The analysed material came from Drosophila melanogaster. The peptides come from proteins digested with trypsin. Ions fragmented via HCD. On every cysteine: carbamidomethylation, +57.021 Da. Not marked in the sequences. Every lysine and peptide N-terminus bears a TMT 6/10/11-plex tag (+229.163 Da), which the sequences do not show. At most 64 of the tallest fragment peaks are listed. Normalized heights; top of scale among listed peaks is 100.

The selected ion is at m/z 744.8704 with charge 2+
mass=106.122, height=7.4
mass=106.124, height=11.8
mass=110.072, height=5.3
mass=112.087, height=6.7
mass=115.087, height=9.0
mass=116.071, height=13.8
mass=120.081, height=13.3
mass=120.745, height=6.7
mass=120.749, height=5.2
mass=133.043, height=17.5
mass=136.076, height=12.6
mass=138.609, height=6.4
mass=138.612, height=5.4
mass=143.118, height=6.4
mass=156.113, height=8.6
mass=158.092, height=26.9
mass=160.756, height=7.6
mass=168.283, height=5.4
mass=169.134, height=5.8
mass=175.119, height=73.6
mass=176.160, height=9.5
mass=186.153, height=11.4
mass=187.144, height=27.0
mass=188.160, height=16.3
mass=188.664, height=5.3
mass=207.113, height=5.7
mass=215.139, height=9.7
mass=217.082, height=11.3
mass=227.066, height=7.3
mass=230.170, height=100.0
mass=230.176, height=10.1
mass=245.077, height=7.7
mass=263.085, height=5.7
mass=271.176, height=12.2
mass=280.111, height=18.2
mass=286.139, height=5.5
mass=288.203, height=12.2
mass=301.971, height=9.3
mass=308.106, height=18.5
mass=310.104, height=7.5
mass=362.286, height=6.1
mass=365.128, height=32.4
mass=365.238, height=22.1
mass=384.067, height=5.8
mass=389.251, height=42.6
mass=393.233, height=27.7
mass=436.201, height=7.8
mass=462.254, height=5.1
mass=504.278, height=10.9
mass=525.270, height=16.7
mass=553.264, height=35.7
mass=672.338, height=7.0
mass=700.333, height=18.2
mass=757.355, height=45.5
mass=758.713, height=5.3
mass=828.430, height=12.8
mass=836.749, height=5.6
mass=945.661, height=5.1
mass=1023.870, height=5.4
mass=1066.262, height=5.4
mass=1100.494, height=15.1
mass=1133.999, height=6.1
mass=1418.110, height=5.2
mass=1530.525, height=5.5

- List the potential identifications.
  YCFGVEDTLR, 0.99

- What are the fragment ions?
  immonium R-NH3 = 112.09; immonium F = 120.08; immonium C(cam) = 133.04; immonium Y = 136.08; y_1-NH3 = 158.09; y_1 = 175.12; internal TL-CO = 187.14; internal TL = 215.14; internal DT = 217.08; internal ED-H2O = 227.07; intact tag = 230.17; internal ED = 245.08; y_2-NH3 = 271.18; internal CF-CO = 280.11; internal GVE = 286.14; y_2 = 288.20; internal CF = 308.11; internal CFG = 365.13; a_1 = 365.24; y_3 = 389.25; b_1 = 393.23; y_4 = 504.28; a_2 = 525.27; b_2 = 553.26; a_3 = 672.34; b_3 = 700.33; b_4 = 757.36; b_7 = 1100.49

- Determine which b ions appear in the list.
  b1, b2, b3, b4 and b7.

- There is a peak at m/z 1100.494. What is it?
  Identity of m/z 1100.494: b_7 - the first 7 residues (YCFGVED), charge 1+.

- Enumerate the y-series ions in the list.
  y1, y2, y3 and y4.